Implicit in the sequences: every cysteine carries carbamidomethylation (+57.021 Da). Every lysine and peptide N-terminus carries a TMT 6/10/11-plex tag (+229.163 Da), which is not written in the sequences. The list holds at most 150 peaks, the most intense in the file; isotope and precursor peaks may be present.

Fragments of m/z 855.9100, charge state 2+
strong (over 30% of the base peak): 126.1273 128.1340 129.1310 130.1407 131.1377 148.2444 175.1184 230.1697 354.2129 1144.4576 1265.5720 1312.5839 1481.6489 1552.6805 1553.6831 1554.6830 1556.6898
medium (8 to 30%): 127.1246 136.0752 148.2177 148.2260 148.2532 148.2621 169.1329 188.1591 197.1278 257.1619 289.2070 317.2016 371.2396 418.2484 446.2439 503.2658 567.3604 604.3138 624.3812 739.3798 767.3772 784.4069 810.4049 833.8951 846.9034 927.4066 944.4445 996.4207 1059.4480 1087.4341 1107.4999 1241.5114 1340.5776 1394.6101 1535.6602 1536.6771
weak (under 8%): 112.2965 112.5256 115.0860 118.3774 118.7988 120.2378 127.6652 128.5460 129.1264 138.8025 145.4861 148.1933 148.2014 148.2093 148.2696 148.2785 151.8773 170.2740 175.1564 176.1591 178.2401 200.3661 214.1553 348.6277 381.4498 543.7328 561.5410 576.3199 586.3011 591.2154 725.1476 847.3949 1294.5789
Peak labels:
175.12,y1
371.24,y3
567.36,y5
624.38,y6
784.41,y7
944.44,y8
1107.50,y9
1265.57,y11
1394.61,y12
317.20,b1
446.24,b2
503.27,b3
604.31,b4
767.38,b5
927.41,b6
1087.43,b7
1144.46,b8
1241.51,b9
1340.58,b10
257.16,y2-NH3
354.21,y3-NH3
586.30,b4-H2O
289.21,a1
418.25,a2
576.32,a4
739.38,a5
1059.45,a7
1312.58,a10
846.90,precursor-H2O++
847.39,precursor-NH3++
169.13,internal PV-CO
197.13,internal PV
136.08,imm Y
230.17,intact tag
126.13,reporter ion
127.12,reporter ion
128.13,reporter ion
129.13,reporter ion
129.13,reporter ion
130.14,reporter ion
131.14,reporter ion
Peptide call: SEGTYCCGPVPVR 0.99
Share of listed intensity explained: 66%; Source protein: Protein-glutamine gamma-glutamyltransferase 2 (TGM2, A0ABI7XYT1)

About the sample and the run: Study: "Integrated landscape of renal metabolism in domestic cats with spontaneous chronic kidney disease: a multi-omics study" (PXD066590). Sample species: Felis catus. Experimental condition: material: kidney medulla. The proteins had been digested by trypsin. The spectra were recorded on Orbitrap Fusion Lumos.